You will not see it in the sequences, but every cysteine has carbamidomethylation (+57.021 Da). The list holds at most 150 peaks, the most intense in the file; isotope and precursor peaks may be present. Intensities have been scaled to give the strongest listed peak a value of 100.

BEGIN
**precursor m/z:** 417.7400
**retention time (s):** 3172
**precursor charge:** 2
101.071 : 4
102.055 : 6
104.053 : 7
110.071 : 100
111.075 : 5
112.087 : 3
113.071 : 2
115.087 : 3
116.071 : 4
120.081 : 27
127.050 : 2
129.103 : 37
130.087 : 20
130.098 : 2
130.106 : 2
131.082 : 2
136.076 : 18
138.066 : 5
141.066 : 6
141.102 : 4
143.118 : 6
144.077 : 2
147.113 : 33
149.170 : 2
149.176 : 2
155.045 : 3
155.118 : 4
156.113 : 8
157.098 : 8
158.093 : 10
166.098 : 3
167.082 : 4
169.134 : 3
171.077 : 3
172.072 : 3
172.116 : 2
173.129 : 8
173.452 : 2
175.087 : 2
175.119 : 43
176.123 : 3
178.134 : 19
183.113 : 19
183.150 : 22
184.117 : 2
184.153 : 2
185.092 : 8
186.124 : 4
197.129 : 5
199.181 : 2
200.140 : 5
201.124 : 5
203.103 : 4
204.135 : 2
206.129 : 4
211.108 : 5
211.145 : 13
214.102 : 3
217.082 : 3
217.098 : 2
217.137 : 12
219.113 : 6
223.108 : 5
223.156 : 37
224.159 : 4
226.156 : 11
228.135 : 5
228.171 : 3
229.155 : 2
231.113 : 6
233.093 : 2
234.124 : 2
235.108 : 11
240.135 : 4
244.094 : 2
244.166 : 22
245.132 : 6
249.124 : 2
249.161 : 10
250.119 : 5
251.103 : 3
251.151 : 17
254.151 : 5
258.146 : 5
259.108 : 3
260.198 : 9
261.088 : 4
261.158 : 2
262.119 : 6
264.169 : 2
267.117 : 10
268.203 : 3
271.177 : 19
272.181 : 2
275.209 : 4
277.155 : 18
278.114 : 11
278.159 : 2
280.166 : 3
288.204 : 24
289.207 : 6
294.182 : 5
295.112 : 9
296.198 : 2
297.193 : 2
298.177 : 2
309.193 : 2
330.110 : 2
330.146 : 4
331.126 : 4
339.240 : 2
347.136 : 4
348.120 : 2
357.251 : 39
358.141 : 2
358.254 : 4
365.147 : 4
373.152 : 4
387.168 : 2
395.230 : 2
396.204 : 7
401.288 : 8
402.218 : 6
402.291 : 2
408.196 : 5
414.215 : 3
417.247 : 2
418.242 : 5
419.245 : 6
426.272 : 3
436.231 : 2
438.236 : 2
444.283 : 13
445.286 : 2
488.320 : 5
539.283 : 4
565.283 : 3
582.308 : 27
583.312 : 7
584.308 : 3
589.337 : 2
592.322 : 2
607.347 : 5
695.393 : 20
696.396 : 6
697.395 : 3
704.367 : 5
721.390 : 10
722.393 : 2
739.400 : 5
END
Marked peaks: y1-H2O (129.103); y1-NH3 (130.087); y1-H2O 13C (130.106); Y immonium (136.076); y1 (147.113); a2 (200.140); b2-NH3 (211.108); b2 (228.135); y2 (260.198); y3-H2O (339.240); y3 (357.251); y3 13C (358.254); y4-H2O (426.272); y4 (444.283); y4 13C (445.286); y5-H2O (589.337); y5 (607.347); y6-NH3 (704.367); y6 (721.390); y6 13C (722.393)
ID: INYSPIK
ID confidence: very high
PTMs: none; Molecular formula: C39H63N9O11; Calculated mass: 833.4647 Da; Precursor error: +0.9 ppm; Matched intensity: 20%; Cleavages seen: 6 of 6; Measured neutral mass: 833.465 Da; Order not fixed by the main ion series: none

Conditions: Organism of origin: Fusobacterium nucleatum subsp. nucleatum ATCC 23726. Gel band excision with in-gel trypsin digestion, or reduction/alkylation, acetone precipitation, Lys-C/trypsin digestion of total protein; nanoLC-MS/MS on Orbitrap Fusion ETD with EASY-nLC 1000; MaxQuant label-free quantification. Sample details: strain: ATCC 23726; material: cells; genome: NZ_CP028109.1. Digestion enzyme: trypsin. The peptide ions were fragmented by HCD; the mass spectrometer was Orbitrap Fusion.